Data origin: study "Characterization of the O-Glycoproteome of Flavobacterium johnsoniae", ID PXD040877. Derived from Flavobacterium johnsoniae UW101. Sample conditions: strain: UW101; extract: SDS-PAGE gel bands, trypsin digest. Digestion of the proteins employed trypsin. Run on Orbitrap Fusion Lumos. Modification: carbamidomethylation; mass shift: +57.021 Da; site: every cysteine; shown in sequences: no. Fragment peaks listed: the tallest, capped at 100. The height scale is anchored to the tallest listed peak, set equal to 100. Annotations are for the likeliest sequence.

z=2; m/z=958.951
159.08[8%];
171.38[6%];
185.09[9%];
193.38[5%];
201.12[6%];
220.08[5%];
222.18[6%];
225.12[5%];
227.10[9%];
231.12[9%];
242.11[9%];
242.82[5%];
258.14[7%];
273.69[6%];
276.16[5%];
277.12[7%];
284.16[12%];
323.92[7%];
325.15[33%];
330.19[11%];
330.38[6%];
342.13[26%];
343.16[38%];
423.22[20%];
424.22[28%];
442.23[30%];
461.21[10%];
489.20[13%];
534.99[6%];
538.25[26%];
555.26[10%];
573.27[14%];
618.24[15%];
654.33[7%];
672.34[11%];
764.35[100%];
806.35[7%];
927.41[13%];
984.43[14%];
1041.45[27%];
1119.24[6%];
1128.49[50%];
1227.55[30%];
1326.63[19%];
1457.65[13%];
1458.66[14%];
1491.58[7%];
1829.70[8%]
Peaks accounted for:
mz,ion
159.08,b2
201.12,internal-TV
227.10,internal-PE
231.12,internal-VM
242.11,b3-H2O
258.14,y2-H2O
276.16,y2
277.12,internal-FE
330.19,internal-VMV
342.13,internal-PED
343.16,b4-H2O
423.22,y3
442.23,b5-H2O
489.20,internal-PEDF
538.25,y4
573.27,b6-H2O
618.24,internal-PEDFE
672.34,b7-H2O
764.35,y6
927.41,y7
984.43,y8
1041.45,y9
1128.49,y10
1227.55,y11
1326.63,y12
1457.65,y13
1458.66,y13 isotope
Top hit: SATTVMVVSGGYPEDFEK (99%)
Modified residues: none; From protein: Phosphoribosylamine--glycine ligase (purD, A5FL49); Organism: Flavobacterium johnsoniae